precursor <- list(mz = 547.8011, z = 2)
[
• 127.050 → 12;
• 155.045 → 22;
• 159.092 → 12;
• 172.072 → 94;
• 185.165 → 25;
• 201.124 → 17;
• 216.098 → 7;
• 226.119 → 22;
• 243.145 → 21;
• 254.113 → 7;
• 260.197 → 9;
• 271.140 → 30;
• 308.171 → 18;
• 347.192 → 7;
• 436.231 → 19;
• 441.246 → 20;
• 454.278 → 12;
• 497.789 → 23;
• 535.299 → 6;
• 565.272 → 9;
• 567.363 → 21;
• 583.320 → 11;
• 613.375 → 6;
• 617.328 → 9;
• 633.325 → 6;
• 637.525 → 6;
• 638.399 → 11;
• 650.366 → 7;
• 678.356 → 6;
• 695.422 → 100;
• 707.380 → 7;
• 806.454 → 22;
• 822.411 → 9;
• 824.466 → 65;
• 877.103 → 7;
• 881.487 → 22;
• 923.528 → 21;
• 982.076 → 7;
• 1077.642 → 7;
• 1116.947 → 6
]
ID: GNVEGALGHIK
Conf.: almost certain
PTMs: none; Calculated monoisotopic mass: 1093.5880 Da; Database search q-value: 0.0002; From protein: Energy-dependent translational throttle protein EttA (ettA, A0A2K8UCA1); Location: 88-98; Species: Candidatus Thiodictyon; Order not fixed by the main ion series: G1-N2, G8-H9, I10-K11
Peak assignments: y2 260.197; y4 454.278; y5 567.363; y6 638.399; y7 695.422; y8 824.466; y9 923.528; b2 172.072; b3 271.140; y8-H2O 806.454; b2-NH3 155.045; b3-NH3 254.113; a3 243.145; internal LGH 308.171

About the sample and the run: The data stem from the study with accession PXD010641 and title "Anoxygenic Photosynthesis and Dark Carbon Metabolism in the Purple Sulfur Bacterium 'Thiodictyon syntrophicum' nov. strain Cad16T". Sample organism: Candidatus Thiodictyon syntrophicum str. Cad16. Sample conditions: strain: Cad16T; genome: GCA_002813775.1; material: cells from in situ dialysis bag culture; medium: autotrophic Pfennig's medium II; setting: Lake Cadagno chemocline, in situ. The digest was prepared with trypsin. Measured on Q Exactive (HCD).